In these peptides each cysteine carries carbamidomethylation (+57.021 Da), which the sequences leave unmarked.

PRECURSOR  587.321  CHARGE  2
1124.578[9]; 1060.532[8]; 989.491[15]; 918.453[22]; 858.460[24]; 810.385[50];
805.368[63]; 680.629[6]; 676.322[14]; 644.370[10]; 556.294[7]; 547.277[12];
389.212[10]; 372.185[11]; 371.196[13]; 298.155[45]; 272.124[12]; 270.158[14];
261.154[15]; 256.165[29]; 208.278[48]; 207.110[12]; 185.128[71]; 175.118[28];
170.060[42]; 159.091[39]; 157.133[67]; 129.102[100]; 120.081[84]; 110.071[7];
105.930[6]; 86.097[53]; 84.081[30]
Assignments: 175.118 [y1 +R], 547.277 [y5], 676.322 [y6 +E], 805.368 [y7 +E], 918.453 [y8 +I], 989.491 [y9 +A], 1060.532 [y10 +A], 185.128 [b2 +LA], 256.165 [b3 +A], 157.133 [a2], 86.097 [imm(L/I)]
Likeliest peptide: LAAIEESGVER (fairly confident, 90%)
Modifications: none; Molecular formula: C49H84N14O19; Explained intensity: 39%; Protein match: Proteasome subunit beta (PSMB6, A0ABI7ZXE7); Protein positions: 210-220; Precursor neutral mass: 1172.627 Da; Stretches of unproven order: S7-E10

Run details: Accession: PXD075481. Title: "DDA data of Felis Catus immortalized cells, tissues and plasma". The sample was taken from Felis catus. Experimental condition: material: brain tissue; health: healthy. The sample was digested using trypsin. How were the spectra acquired? On Q Exactive HF, using HCD.